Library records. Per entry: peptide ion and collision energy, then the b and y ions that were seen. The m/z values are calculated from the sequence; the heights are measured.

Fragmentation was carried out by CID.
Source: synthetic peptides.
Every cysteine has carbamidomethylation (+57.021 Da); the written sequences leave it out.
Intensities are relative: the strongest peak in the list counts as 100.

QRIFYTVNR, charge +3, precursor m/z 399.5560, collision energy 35
143.0871 | 1 <b(2)^2> / 145.0846 | 1 <y(2)^2> / 175.1190 | 1 <y(1)> / 194.6188 | 2 <y(3)^2> / 199.6292 | 1 <b(3)^2>
245.1426 | 7 <y(4)^2> / 273.1634 | 3 <b(4)^2> / 285.1670 | 2 <b(2)> / 289.1619 | 12 <y(2)> / 326.6743 | 6 <y(5)^2>
354.6950 | 14 <b(5)^2> / 388.2303 | 100 <y(3)> / 398.2510 | 1 <b(3)> / 400.2085 | 1 <y(6)^2> / 405.2189 | 1 <b(6)^2>
454.7531 | 2 <b(7)^2> / 456.7505 | 1 <y(7)^2> / 489.2780 | 21 <y(4)> / 511.7745 | 1 <b(8)^2> / 534.8011 | 1 <y(8)^2>
545.3195 | 10 <b(4)> / 652.3413 | 4 <y(5)> / 708.3828 | 4 <b(5)> / 799.4097 | 1 <y(6)> / 809.4304 | 1 <b(6)>
908.4988 | 1 <b(7)>

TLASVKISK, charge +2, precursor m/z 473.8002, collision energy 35
147.1128 | 2 <y(1)> / 215.1390 | 29 <b(2)> / 234.1448 | 3 <y(2)> / 238.1656 | 1 <y(4)^2> / 286.1761 | 6 <b(3)>
331.2158 | 2 <y(6)^2> / 347.2289 | 5 <y(3)> / 366.7343 | 40 <y(7)^2> / 373.2082 | 2 <b(4)> / 400.7475 | 1 <b(8)^2>
423.2764 | 12 <y(8)^2> / 574.3923 | 7 <y(5)> / 600.3715 | 1 <b(6)> / 661.4243 | 23 <y(6)> / 713.4556 | 5 <b(7)>
732.4614 | 100 <y(7)> / 800.4876 | 4 <b(8)> / 845.5455 | 1 <y(8)>

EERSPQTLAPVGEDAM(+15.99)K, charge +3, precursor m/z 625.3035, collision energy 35
183.0963 | 1 <y(3)^2> / 208.1004 | 1 <b(3)^2> / 259.0925 | 1 <b(2)> / 294.1482 | 1 <y(2)> / 300.1428 | 1 <b(5)^2>
305.1311 | 1 <y(5)^2> / 364.1721 | 1 <b(6)^2> / 365.1853 | 2 <y(3)> / 383.1760 | 1 <y(7)^2> / 414.6960 | 1 <b(7)^2>
415.1936 | 1 <b(3)> / 431.7024 | 79 <y(8)^2> / 467.2209 | 14 <y(9)^2> / 471.2380 | 10 <b(8)^2> / 480.2122 | 2 <y(4)>
502.2256 | 1 <b(4)> / 506.7565 | 97 <b(9)^2> / 523.7630 | 2 <y(10)^2> / 555.2829 | 4 <b(10)^2> / 574.2868 | 3 <y(11)^2>
599.2784 | 4 <b(5)> / 604.8171 | 13 <b(11)^2> / 609.2549 | 4 <y(5)> / 638.3161 | 1 <y(12)^2> / 666.2763 | 14 <y(6)>
727.3369 | 2 <b(6)> / 730.3585 | 1 <y(14)^2> / 755.3626 | 2 <b(14)^2> / 765.3447 | 3 <y(7)> / 790.8812 | 1 <b(15)^2>
808.4091 | 1 <y(15)^2> / 828.3846 | 8 <b(7)> / 862.3975 | 100 <y(8)> / 864.3989 | 13 <b(16)^2> / 933.4346 | 9 <y(9)>
941.4687 | 5 <b(8)> / 1012.5058 | 26 <b(9)> / 1046.5187 | 1 <y(10)> / 1109.5586 | 1 <b(10)> / 1147.5664 | 1 <y(11)>

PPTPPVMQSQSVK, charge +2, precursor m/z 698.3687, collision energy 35
246.1812 | 3 <y(2)> / 296.1605 | 17 <b(3)> / 333.2133 | 5 <y(3)> / 393.2133 | 2 <b(4)> / 404.2051 | 1 <y(7)^2>
461.2718 | 3 <y(4)> / 490.2660 | 1 <b(5)> / 502.2657 | 8 <y(9)^2> / 548.3038 | 15 <y(5)> / 550.7921 | 100 <y(10)^2>
589.3344 | 15 <b(6)> / 601.3159 | 12 <y(11)^2> / 649.8423 | 21 <y(12)^2> / 676.3624 | 44 <y(6)> / 720.3749 | 9 <b(7)>
807.4029 | 13 <y(7)> / 848.4335 | 13 <b(8)> / 906.4713 | 6 <y(8)> / 935.4655 | 5 <b(9)> / 1003.5241 | 23 <y(9)>
1063.5240 | 6 <b(10)> / 1100.5769 | 77 <y(10)> / 1150.5562 | 10 <b(11)> / 1201.6245 | 13 <y(11)> / 1249.6245 | 18 <b(12)>
1298.6772 | 5 <y(12)>

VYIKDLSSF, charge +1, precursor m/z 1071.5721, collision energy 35
340.1503 | 1 <y(3)> / 376.2231 | 9 <b(3)> / 453.2344 | 1 <y(4)> / 504.3181 | 8 <b(4)> / 568.2613 | 1 <y(5)>
619.3450 | 39 <b(5)> / 696.3563 | 48 <y(6)> / 732.4291 | 100 <b(6)> / 809.4404 | 41 <y(7)> / 819.4611 | 74 <b(7)>
906.4931 | 85 <b(8)> / 972.5037 | 5 <y(8)>

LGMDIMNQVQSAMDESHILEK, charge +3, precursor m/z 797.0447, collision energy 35
276.1554 | 2 <y(2)> / 302.1533 | 2 <b(3)> / 320.1949 | 2 <y(5)^2> / 389.2395 | 9 <y(3)> / 417.1802 | 16 <b(4)>
428.2322 | 2 <y(7)^2> / 502.3235 | 12 <y(4)> / 530.2643 | 10 <b(5)> / 551.2659 | 9 <y(9)^2> / 630.3005 | 14 <y(11)^2>
639.3824 | 11 <y(5)> / 661.3048 | 38 <b(6)> / 694.3297 | 13 <y(12)^2> / 726.4145 | 20 <y(6)> / 743.8640 | 17 <y(13)^2>
775.3477 | 43 <b(7)> / 855.4570 | 9 <y(7)> / 864.9147 | 46 <y(15)^2> / 903.4063 | 7 <b(8)> / 930.4349 | 100 <y(16)^2>
944.4053 | 9 <b(17)^2> / 970.4840 | 13 <y(8)> / 986.9770 | 37 <y(17)^2> / 1002.4747 | 7 <b(9)> / 1044.4905 | 46 <y(18)^2>
1057.4894 | 10 <b(19)^2> / 1101.5245 | 8 <y(9)> / 1110.0107 | 9 <y(19)^2> / 1122.0107 | 9 <b(20)^2> / 1130.5333 | 14 <b(10)>
1138.5214 | 25 <y(20)^2> / 1172.5616 | 3 <y(10)> / 1217.5653 | 4 <b(11)> / 1259.5936 | 7 <y(11)> / 1288.6024 | 5 <b(12)>
1387.6522 | 2 <y(12)> / 1419.6429 | 3 <b(13)> / 1486.7206 | 1 <y(13)>

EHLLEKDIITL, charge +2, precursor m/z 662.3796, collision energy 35
233.1496 | 9 <y(2)> / 267.1088 | 4 <b(2)> / 346.2336 | 3 <y(3)> / 375.7109 | 1 <b(6)^2> / 380.1928 | 12 <b(3)>
416.2448 | 2 <y(7)^2> / 433.2243 | 1 <b(7)^2> / 459.3177 | 1 <y(4)> / 472.7868 | 1 <y(8)^2> / 489.7664 | 3 <b(8)^2>
493.2769 | 6 <b(4)> / 529.3288 | 3 <y(9)^2> / 546.3084 | 9 <b(9)^2> / 574.3447 | 15 <y(5)> / 596.8323 | 100 <b(10)^2>
622.3195 | 10 <b(5)> / 702.4396 | 7 <y(6)> / 750.4145 | 2 <b(6)> / 831.4822 | 5 <y(7)> / 865.4414 | 2 <b(7)>
944.5663 | 14 <y(8)> / 978.5255 | 6 <b(8)> / 1057.6504 | 6 <y(9)> / 1091.6095 | 16 <b(9)> / 1192.6572 | 6 <b(10)>

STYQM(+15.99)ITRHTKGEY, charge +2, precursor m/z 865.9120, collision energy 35
311.1237 | 1 <y(2)> / 352.1503 | 1 <b(3)> / 368.1452 | 1 <y(3)> / 480.2089 | 3 <b(4)> / 496.2402 | 27 <y(4)>
496.2514 | 27 <y(8)^2> / 499.2422 | 1 <b(8)^2> / 567.7717 | 4 <b(9)^2> / 597.2878 | 22 <y(5)> / 618.2955 | 20 <b(10)^2>
626.3112 | 3 <y(10)^2> / 627.2443 | 5 <b(5)> / 682.3430 | 71 <b(11)^2> / 690.3405 | 4 <y(11)^2> / 710.8537 | 14 <b(12)^2>
734.3468 | 44 <y(6)> / 740.3284 | 7 <b(6)> / 771.8721 | 15 <y(12)^2> / 775.3750 | 100 <b(13)^2> / 822.3959 | 2 <y(13)^2>
841.3760 | 4 <b(7)> / 890.4479 | 21 <y(7)> / 991.4955 | 29 <y(8)> / 997.4772 | 28 <b(8)> / 1104.5796 | 14 <y(9)>
1134.5360 | 27 <b(9)> / 1235.5837 | 20 <b(10)> / 1251.6150 | 7 <y(10)> / 1363.6787 | 1 <b(11)> / 1379.6736 | 2 <y(11)>
1420.7002 | 1 <b(12)> / 1542.7369 | 1 <y(12)> / 1549.7428 | 1 <b(13)>

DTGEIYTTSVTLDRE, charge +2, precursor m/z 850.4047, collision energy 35
274.1034 | 1 <b(3)> / 304.1616 | 8 <y(2)> / 403.1460 | 16 <b(4)> / 419.1885 | 19 <y(3)> / 511.2617 | 1 <y(9)^2>
516.2300 | 24 <b(5)> / 532.2725 | 23 <y(4)> / 592.7933 | 1 <y(10)^2> / 633.3203 | 89 <y(5)> / 649.3353 | 1 <y(11)^2>
679.2933 | 26 <b(6)> / 732.3887 | 26 <y(6)> / 742.3674 | 8 <y(13)^2> / 776.8781 | 22 <b(14)^2> / 780.3410 | 15 <b(7)>
792.8912 | 2 <y(14)^2> / 819.4207 | 55 <y(7)> / 881.3887 | 16 <b(8)> / 920.4683 | 43 <y(8)> / 968.4207 | 8 <b(9)>
1021.5161 | 69 <y(9)> / 1067.4891 | 10 <b(10)> / 1168.5369 | 9 <b(11)> / 1184.5793 | 100 <y(10)> / 1281.6208 | 5 <b(12)>
1297.6635 | 25 <y(11)> / 1396.6478 | 5 <b(13)> / 1426.7061 | 1 <y(12)> / 1483.7275 | 1 <y(13)> / 1552.7489 | 1 <b(14)>

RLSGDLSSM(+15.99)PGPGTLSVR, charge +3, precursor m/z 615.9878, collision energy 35
175.1190 | 1 <y(1)> / 181.1133 | 1 <y(3)^2> / 265.1401 | 1 <b(5)^2> / 270.1924 | 1 <b(2)> / 274.1874 | 2 <y(2)>
288.1792 | 1 <y(5)^2> / 357.2245 | 1 <b(3)> / 361.2194 | 7 <y(3)> / 365.1981 | 14 <b(7)^2> / 365.2163 | 14 <y(7)^2>
393.7271 | 1 <y(8)^2> / 408.7141 | 1 <b(8)^2> / 414.2459 | 1 <b(4)> / 442.2534 | 100 <y(9)^2> / 474.3035 | 11 <y(4)>
482.2318 | 28 <b(9)^2> / 515.7711 | 21 <y(10)^2> / 529.2729 | 4 <b(5)> / 530.7582 | 3 <b(10)^2> / 559.2690 | 28 <b(11)^2>
559.2872 | 28 <y(11)^2> / 575.3511 | 4 <y(5)> / 602.8032 | 4 <y(12)^2> / 607.7953 | 3 <b(12)^2> / 632.3726 | 3 <y(6)>
636.3061 | 3 <b(13)^2> / 642.3569 | 11 <b(6)> / 659.3452 | 1 <y(13)^2> / 686.8299 | 6 <b(14)^2> / 716.8586 | 1 <y(14)^2>
729.3890 | 59 <b(7)> / 729.4254 | 59 <y(7)> / 743.3719 | 8 <b(15)^2> / 745.3694 | 2 <y(15)^2> / 786.4468 | 9 <y(8)>
786.8879 | 9 <b(16)^2> / 788.8854 | 1 <y(16)^2> / 816.4210 | 14 <b(8)> / 836.4222 | 7 <b(17)^2> / 845.4274 | 1 <y(17)^2>
883.4996 | 95 <y(9)> / 963.4564 | 55 <b(9)> / 1030.5350 | 1 <y(10)> / 1060.5092 | 1 <b(10)> / 1117.5306 | 4 <b(11)>
1117.5670 | 4 <y(11)> / 1204.5990 | 1 <y(12)>

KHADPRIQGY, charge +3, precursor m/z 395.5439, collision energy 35
133.5842 | 1 <b(2)^2> / 169.1028 | 1 <b(3)^2> / 182.0812 | 26 <y(1)> / 226.6162 | 31 <b(4)^2> / 239.1026 | 36 <y(2)>
266.1612 | 1 <b(2)> / 275.1426 | 1 <b(5)^2> / 337.1983 | 1 <b(3)> / 353.1932 | 4 <b(6)^2> / 367.1612 | 73 <y(3)>
367.2032 | 73 <y(6)^2> / 409.7352 | 11 <b(7)^2> / 424.7167 | 1 <y(7)^2> / 452.2252 | 54 <b(4)> / 460.2352 | 1 <y(8)^2>
473.7645 | 100 <b(8)^2> / 480.2453 | 2 <y(4)> / 502.2752 | 70 <b(9)^2> / 528.7647 | 4 <y(9)^2> / 549.2780 | 1 <b(5)>
636.3464 | 1 <y(5)> / 705.3791 | 1 <b(6)> / 733.3992 | 8 <y(6)> / 818.4631 | 1 <b(7)> / 848.4261 | 1 <y(7)>

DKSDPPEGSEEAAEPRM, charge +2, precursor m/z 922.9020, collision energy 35
306.1594 | 1 <y(2)> / 331.1612 | 1 <b(3)> / 403.2122 | 16 <y(3)> / 446.1881 | 18 <b(4)> / 457.1985 | 1 <b(9)^2>
510.2267 | 1 <y(9)^2> / 532.2548 | 2 <y(4)> / 538.7375 | 1 <y(10)^2> / 543.2409 | 1 <b(5)> / 586.2411 | 1 <b(11)^2>
603.2588 | 2 <y(11)^2> / 603.2919 | 2 <y(5)> / 640.2937 | 1 <b(6)> / 651.7852 | 3 <y(12)^2> / 657.2782 | 1 <b(13)^2>
674.3290 | 4 <y(6)> / 700.3115 | 100 <y(13)^2> / 721.7995 | 1 <b(14)^2> / 757.8250 | 1 <y(14)^2> / 769.3363 | 3 <b(7)>
770.3259 | 1 <b(15)^2> / 801.3411 | 1 <y(15)^2> / 803.3716 | 3 <y(7)> / 826.3577 | 1 <b(8)> / 848.3765 | 1 <b(16)^2>
865.3885 | 11 <y(16)^2> / 913.3898 | 1 <b(9)> / 932.4142 | 1 <y(8)> / 1019.4462 | 2 <y(9)> / 1042.4324 | 1 <b(10)>
1076.4677 | 8 <y(10)> / 1171.4750 | 2 <b(11)> / 1205.5103 | 2 <y(11)> / 1242.5121 | 1 <b(12)> / 1302.5631 | 5 <y(12)>
1313.5492 | 3 <b(13)> / 1399.6158 | 48 <y(13)> / 1442.5918 | 10 <b(14)> / 1514.6428 | 2 <y(14)> / 1539.6445 | 1 <b(15)>
1601.6748 | 2 <y(15)>

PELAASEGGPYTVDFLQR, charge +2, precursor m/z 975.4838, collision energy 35
303.1775 | 5 <y(2)> / 340.1867 | 19 <b(3)> / 411.2238 | 8 <b(4)> / 416.2616 | 6 <y(3)> / 482.2609 | 13 <b(5)>
563.3300 | 33 <y(4)> / 569.2930 | 10 <b(6)> / 598.3090 | 1 <y(10)^2> / 678.3569 | 52 <y(5)> / 691.3409 | 2 <y(12)^2>
698.3356 | 20 <b(7)> / 755.3570 | 11 <b(8)> / 770.3755 | 2 <y(14)^2> / 777.4254 | 25 <y(6)> / 812.3785 | 15 <b(9)>
862.4361 | 19 <y(16)^2> / 878.4730 | 25 <y(7)> / 909.4312 | 5 <b(10)> / 926.9574 | 4 <y(17)^2> / 1041.5364 | 3 <y(8)>
1072.4945 | 11 <b(11)> / 1138.5891 | 60 <y(9)> / 1173.5422 | 7 <b(12)> / 1195.6106 | 45 <y(10)> / 1252.6321 | 100 <y(11)>
1272.6107 | 13 <b(13)> / 1381.6747 | 30 <y(12)> / 1387.6376 | 18 <b(14)> / 1468.7067 | 47 <y(13)> / 1534.7061 | 6 <b(15)>
1539.7438 | 23 <y(14)> / 1610.7809 | 12 <y(15)> / 1647.7900 | 6 <b(16)> / 1723.8650 | 3 <y(16)> / 1775.8486 | 3 <b(17)>